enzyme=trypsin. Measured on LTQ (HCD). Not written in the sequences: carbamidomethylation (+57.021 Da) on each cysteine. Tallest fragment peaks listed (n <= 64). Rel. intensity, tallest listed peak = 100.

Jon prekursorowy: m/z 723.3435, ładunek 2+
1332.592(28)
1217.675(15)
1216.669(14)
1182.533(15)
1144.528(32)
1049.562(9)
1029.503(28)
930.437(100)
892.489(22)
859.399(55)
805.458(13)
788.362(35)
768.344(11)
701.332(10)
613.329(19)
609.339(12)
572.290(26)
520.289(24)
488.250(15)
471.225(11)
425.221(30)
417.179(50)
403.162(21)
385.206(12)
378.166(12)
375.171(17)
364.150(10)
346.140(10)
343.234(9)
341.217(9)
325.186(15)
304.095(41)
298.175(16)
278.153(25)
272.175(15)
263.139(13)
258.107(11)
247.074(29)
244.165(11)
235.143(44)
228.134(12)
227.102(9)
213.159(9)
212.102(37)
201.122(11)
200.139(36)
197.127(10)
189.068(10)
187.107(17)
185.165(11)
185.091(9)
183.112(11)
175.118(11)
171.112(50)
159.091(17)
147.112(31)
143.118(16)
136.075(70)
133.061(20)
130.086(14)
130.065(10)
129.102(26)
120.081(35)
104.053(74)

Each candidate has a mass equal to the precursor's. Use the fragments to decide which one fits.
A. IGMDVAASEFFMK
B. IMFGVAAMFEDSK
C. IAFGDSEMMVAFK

Select A (IGMDVAASEFFMK). Compare the matched b and y ions: 13 for A, 2 for B and 2 for C.

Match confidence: 99%
Marked peaks: 104.053 -> immonium M; 120.081 -> immonium F; 129.102 -> y1-H2O; 130.086 -> y1-NH3; 143.118 -> a2; 147.112 -> y1; 171.112 -> b2; 189.068 -> int(GM); 247.074 -> int(MD); 278.153 -> y2; 304.095 -> int(GMD); 346.140 -> int(MDV); 364.150 -> int(SEF); 403.162 -> int(GMDV); 417.179 -> b4; 425.221 -> y3; 572.290 -> y4; 701.332 -> y5; 788.362 -> y6; 859.399 -> y7; 930.437 -> y8; 1029.503 -> y9; 1144.528 -> y10; 1332.592 -> y12